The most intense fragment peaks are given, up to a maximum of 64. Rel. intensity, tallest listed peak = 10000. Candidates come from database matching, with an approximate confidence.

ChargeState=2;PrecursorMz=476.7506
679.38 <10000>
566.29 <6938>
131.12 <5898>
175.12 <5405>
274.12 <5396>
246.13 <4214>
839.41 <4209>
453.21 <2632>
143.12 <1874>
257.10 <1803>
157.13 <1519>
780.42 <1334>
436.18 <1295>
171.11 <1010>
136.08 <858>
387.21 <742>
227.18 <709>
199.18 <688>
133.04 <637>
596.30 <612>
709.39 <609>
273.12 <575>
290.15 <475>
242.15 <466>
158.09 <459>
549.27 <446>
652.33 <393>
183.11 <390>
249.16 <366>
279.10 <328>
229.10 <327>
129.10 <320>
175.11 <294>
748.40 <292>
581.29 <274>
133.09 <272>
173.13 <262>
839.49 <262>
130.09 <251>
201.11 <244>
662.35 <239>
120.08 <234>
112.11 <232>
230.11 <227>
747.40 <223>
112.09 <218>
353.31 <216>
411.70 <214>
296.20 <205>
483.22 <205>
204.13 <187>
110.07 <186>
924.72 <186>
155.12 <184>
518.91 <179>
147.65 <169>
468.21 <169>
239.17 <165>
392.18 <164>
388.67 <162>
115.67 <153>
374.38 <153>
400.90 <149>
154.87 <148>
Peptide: LC(+57.02)ILYDR
Reliability: 99%
Modified residues: carbamidomethylation on C2
Formula: C42H69N11O12S
Calculated mass: 951.4848 Da
Matched intensity: 67%
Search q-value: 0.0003
From protein: Alpha-1-antiproteinase (SERPINA1, P34955)
Protein positions: 393-399
Taxon: Bos taurus
Neutral mass: 951.487 Da
Cleavage: one end was not made by the enzyme
Order not shown by the fragments: none
Fragment matches:
679.38 <10000> y5
566.29 <6938> y4
131.12 <5898> unassigned
175.12 <5405> y1
274.12 <5396> b2
246.13 <4214> a2
839.41 <4209> y6
453.21 <2632> y3
143.12 <1874> unassigned
257.10 <1803> unassigned
157.13 <1519> unassigned
780.42 <1334> unassigned
436.18 <1295> y3-17
171.11 <1010> unassigned
136.08 <858> imm. Y
387.21 <742> b3
227.18 <709> int IL
199.18 <688> int IL-28
133.04 <637> imm. C(cam)
596.30 <612> unassigned
709.39 <609> unassigned
273.12 <575> y2-17
290.15 <475> y2
242.15 <466> unassigned
158.09 <459> y1-17
549.27 <446> y4-17
652.33 <393> unassigned
183.11 <390> unassigned
249.16 <366> unassigned
279.10 <328> int YD
229.10 <327> unassigned
129.10 <320> unassigned
175.11 <294> unassigned
748.40 <292> unassigned
581.29 <274> unassigned
133.09 <272> unassigned
173.13 <262> unassigned
839.49 <262> unassigned
130.09 <251> unassigned
201.11 <244> unassigned
662.35 <239> y5-17
120.08 <234> unassigned
112.11 <232> unassigned
230.11 <227> unassigned
747.40 <223> unassigned
112.09 <218> imm. R-17
353.31 <216> unassigned
411.70 <214> unassigned
296.20 <205> unassigned
483.22 <205> unassigned
204.13 <187> unassigned
110.07 <186> unassigned
924.72 <186> unassigned
155.12 <184> unassigned
518.91 <179> unassigned
147.65 <169> unassigned
468.21 <169> unassigned
239.17 <165> unassigned
392.18 <164> int LYD
388.67 <162> unassigned
115.67 <153> unassigned
374.38 <153> unassigned
400.90 <149> unassigned
154.87 <148> unassigned

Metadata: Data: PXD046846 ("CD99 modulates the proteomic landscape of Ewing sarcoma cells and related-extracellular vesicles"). Origin (species): Homo sapiens. Sample details: strain: TC-71; material: extracellular vesicles from cell culture medium; health: Ewing sarcoma; medium: IMDM with 10% vesicle-depleted fetal bovine serum; time: 24 h conditioning; extract: RIPA lysate, tryptic digest. Digested with trypsin. Instrument: Q Exactive.